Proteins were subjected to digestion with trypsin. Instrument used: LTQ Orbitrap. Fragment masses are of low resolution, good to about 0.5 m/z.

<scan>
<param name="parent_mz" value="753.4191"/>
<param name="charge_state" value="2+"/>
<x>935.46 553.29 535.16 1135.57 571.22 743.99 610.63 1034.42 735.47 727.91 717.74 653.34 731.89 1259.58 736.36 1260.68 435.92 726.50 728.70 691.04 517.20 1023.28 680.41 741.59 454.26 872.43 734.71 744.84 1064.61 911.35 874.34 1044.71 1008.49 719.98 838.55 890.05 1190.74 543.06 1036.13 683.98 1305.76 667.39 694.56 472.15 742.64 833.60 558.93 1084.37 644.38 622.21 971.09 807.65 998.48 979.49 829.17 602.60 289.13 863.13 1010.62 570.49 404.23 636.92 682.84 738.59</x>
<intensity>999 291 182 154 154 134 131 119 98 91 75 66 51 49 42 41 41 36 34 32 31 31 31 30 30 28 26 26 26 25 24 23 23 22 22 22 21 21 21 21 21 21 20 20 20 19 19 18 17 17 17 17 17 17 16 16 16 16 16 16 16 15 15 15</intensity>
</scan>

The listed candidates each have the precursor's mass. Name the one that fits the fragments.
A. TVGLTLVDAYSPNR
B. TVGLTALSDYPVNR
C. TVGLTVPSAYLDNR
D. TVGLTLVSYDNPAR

Answer: C

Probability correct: 99%
Peak annotations:
m/z 517.20: y4+
m/z 680.41: y5+
m/z 838.55: y7+
m/z 935.46: y8+
m/z 1034.42: y9+
m/z 1135.57: y10+
m/z 1305.76: y12+
m/z 653.34: y12++
m/z 571.22: b6+
m/z 454.26: b5-H2O+
m/z 553.29: b6-H2O+
m/z 743.99: p-H2O++